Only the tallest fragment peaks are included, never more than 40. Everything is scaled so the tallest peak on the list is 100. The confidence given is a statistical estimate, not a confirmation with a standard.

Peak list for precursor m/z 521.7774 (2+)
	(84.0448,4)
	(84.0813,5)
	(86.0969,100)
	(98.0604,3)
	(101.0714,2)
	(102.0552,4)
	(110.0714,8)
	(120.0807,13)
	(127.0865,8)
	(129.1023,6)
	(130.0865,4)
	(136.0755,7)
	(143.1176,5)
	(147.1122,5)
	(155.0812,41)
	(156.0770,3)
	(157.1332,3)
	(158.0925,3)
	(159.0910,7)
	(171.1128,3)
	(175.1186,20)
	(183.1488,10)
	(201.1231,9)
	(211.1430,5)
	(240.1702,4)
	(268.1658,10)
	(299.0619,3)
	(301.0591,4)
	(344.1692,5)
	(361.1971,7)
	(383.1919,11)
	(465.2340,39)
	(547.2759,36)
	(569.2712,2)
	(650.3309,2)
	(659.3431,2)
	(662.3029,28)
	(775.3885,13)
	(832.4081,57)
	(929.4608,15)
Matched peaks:
175.1186 → y(1) +R
361.1971 → y(2) +W
547.2759 → y(3) +W
662.3029 → y(4) +D
775.3885 → y(5) +I
832.4081 → y(6) +G
929.4608 → y(7) +P
465.2340 → y(7)^2+
211.1430 → b(2) +IP
268.1658 → b(3) +G
158.0925 → y(1)-NH3
344.1692 → y(2)-NH3
183.1488 → a(2)
240.1702 → a(3)
127.0865 → int(PG-CO)
143.1176 → int(GI-CO)
155.0812 → int(PG)
171.1128 → int(GI)
383.1919 → int(PGID)
569.2712 → int(PGIDW)
86.0969 → immonium L/I
159.0910 → immonium W
ID: IPGIDWWR
P(correct): 0.99
Explained intensity: 83% | Order not shown by the fragments: none

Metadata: Sample conditions: organism: human gut metagenome; material: feces. The enzyme used for digestion was trypsin. Tandem mass spectra were obtained on Q Exactive HF.